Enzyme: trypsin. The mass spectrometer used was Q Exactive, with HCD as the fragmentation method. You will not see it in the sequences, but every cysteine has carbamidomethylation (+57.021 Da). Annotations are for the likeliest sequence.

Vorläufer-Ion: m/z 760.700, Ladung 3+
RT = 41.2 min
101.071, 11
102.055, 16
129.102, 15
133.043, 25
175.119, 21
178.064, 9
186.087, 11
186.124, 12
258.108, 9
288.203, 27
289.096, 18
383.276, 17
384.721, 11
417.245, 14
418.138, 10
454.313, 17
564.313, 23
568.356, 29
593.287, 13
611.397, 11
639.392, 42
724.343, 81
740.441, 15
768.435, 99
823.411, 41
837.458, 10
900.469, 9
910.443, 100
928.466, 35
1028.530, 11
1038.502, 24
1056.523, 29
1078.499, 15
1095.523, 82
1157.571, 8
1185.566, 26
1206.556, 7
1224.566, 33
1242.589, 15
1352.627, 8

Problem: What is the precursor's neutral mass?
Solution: With 1.00728 as the proton mass, (m/z − 1.00728) × 3 = 2279.078 Da.

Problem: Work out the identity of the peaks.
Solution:
175.119	y1
288.203	y2
417.245	y3
564.313	y4
724.343	y5
823.411	y6
910.443	y7
1038.502	y8
1095.523	y9
1224.566	y10
1352.627	y11
383.276	b3
454.313	b4
568.356	b5
639.392	b6
768.435	b7
384.721	b7++
928.466	b8
1056.523	b9
1185.566	b10
593.287	b10++
1242.589	b11
1078.499	y9-NH3
1206.556	y10-H2O
611.397	a6
740.441	a7
900.469	a8
1028.530	a9
1157.571	a10
186.087	AN internal
258.108	QE internal
289.096	CQ internal
418.138	ECQ internal
101.071	Q immonium
102.055	E immonium
133.043	C(cam) immonium

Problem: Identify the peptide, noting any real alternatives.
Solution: RLLANAECQEGQSVCFEIR
Posterior probability: 0.99
Could also be: none close

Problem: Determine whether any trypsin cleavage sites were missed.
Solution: Missed sites: 1, after R1.

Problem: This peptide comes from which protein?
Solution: Titin (TTN, Q8WZ42), residues 32726 to 32744.